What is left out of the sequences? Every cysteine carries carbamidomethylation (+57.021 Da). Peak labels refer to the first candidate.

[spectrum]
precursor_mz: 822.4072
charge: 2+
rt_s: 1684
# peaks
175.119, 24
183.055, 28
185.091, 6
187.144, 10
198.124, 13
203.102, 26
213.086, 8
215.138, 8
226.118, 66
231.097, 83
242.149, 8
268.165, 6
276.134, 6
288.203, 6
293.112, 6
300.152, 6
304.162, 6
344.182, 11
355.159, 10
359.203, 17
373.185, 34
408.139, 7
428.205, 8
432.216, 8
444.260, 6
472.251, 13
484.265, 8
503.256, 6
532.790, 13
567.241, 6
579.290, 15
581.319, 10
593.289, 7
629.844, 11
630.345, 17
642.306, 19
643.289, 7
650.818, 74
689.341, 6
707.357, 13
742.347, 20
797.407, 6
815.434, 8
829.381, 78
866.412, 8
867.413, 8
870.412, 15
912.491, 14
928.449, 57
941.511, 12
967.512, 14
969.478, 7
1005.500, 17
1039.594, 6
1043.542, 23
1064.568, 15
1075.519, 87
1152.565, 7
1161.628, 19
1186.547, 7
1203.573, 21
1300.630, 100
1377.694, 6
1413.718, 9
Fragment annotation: y1 +R at 175.119, y2 +Q[Deamidated] at 304.162, y3 +Q at 432.216, y4 +F at 579.290, y5 +Y at 742.347, y6 +S at 829.381, y7 +V at 928.449, y8 +F at 1075.519, y9 +Q at 1203.573, y10 +P at 1300.630, y10++ at 650.818, y11 +L at 1413.718, y11++ at 707.357, b2 +TE at 231.097, b3 +L at 344.182, b7 at 815.434, y9-NH3 at 1186.547, y9-H2O++ at 593.289, y10-NH3++ at 642.306, b2-H2O at 213.086, b7-H2O at 797.407, a2 at 203.102, internal PQ-CO at 198.124, internal PQ at 226.118, internal QF at 276.134, internal PQF at 373.185, internal PQFV at 472.251
Interpretation: TELPQFVSYFQQ[Deamidated]R
Estimated probability: 95%
Other contenders: TELPQFVSYFQ[Deamidated]QR (prob. 5%)
Mass error: +0.4 ppm
Backbone bonds with an ion: 11 of 12
Protein match: Tubulin--tyrosine ligase-like protein 12 (TTLL12, Q14166)
Species: Homo sapiens

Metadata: Source species: Homo sapiens. Conditions of this sample: run type: fraction series; strain: Jurkat; material: cell lysate; extract: ubiquitinated peptides (COFRADIC enrichment); method: Q Exactive. Protease: trypsin. The fragmentation method was HCD.